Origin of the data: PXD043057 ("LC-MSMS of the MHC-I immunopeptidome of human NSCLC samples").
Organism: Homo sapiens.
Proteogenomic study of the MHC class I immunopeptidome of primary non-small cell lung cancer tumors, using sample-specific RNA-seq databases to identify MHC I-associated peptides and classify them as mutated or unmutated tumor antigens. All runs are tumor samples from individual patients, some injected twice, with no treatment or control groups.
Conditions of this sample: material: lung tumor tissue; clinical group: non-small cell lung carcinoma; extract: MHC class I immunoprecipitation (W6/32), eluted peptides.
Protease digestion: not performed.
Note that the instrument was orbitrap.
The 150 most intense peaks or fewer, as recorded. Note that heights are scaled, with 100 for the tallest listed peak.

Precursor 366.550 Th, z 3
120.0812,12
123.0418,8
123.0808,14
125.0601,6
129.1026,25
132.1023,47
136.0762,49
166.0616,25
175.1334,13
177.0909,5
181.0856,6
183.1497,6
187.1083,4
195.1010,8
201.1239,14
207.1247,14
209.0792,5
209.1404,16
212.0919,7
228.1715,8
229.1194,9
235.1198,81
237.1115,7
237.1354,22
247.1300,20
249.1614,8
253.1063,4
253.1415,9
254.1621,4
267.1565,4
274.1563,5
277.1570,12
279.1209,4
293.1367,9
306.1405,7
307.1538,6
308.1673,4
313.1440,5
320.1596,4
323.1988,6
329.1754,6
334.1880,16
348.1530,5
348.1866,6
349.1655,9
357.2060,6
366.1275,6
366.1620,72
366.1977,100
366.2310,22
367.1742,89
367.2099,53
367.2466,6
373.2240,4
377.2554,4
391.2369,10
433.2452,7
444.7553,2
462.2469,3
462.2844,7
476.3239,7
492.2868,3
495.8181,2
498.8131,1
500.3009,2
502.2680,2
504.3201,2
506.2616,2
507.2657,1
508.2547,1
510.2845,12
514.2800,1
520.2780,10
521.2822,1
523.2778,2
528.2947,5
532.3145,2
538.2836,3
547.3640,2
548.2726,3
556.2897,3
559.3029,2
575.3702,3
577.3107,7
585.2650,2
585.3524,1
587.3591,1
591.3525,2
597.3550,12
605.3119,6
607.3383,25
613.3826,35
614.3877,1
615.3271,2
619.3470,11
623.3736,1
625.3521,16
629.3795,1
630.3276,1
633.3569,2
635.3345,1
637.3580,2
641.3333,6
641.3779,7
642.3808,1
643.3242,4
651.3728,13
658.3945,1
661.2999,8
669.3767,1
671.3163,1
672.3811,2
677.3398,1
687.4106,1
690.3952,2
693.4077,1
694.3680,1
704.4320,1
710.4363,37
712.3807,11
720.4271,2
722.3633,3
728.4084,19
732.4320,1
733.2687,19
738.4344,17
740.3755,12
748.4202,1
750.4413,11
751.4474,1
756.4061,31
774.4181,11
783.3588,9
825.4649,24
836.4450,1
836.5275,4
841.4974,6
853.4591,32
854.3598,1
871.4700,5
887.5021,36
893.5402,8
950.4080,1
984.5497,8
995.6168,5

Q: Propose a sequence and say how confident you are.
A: {"IPHVKYLDL": "99%"}

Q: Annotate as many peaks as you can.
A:
m/z 132.1023: y1
m/z 136.0762: imm(Y)
m/z 183.1497: a2
m/z 229.1194: y2-H2O
m/z 247.1300: y2
m/z 523.2778: y4
m/z 575.3702: b5
m/z 633.3569: y5-H2O
m/z 651.3728: y5
m/z 710.4363: a6
m/z 720.4271: b6-H2O
m/z 732.4320: y6-H2O
m/z 738.4344: b6
m/z 750.4413: y6
m/z 751.4474: y6 isotope
m/z 887.5021: y7
m/z 984.5497: y8

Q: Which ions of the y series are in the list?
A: y1, y2, y4, y5, y6, y7 and y8.